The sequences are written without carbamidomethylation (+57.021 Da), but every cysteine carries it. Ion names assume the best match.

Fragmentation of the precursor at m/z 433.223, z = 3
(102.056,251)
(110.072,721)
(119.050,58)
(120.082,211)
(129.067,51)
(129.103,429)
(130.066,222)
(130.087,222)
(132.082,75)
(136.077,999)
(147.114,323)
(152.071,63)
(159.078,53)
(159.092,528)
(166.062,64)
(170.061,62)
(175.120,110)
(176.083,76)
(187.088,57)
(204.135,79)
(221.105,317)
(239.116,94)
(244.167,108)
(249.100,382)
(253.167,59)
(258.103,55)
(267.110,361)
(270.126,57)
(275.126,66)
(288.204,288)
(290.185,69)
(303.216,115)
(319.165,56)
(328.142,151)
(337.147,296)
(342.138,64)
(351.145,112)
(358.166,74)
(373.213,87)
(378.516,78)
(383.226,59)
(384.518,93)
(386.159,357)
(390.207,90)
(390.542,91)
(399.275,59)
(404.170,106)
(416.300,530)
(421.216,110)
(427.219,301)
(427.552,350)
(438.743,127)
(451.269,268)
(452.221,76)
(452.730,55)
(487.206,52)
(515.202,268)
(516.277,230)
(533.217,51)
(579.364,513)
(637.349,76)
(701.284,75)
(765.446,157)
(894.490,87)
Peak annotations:
147.114	y1
303.216	y2
416.300	y3
579.364	y4
290.185	y4++
765.446	y5
383.226	y5++
894.490	y6
516.277	y7++
390.207	y8+++
267.110	b2
404.170	b3
533.217	b4
129.103	y1-H2O
130.087	y1-NH3
399.275	y3-NH3
438.743	y6-H2O++
249.100	b2-H2O
386.159	b3-H2O
515.202	b4-H2O
258.103	b4-H2O++
701.284	b5-H2O
351.145	b5-H2O++
102.056	a1
239.116	a2
427.219	precursor-H2O+++
275.126	internal HH
110.072	imm. H
136.077	imm. Y
159.092	imm. W
390.542	y8+++ M+1
427.552	precursor-H2O+++ M+1
Likeliest peptide: EHHEWYLRK, probability 0.99
PTMs: none | Monoisotopic mass: 1296.6364 Da | Bonds covered: 8 of 8 | Observed mass: 1296.647 Da | Order not shown by the fragments: none

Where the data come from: The origin of the sample is Homo sapiens. Recorded for this sample: method: Q Exactive, LC-MS/MS. Proteins were cut into peptides with trypsin. Fragmentation was done with HCD.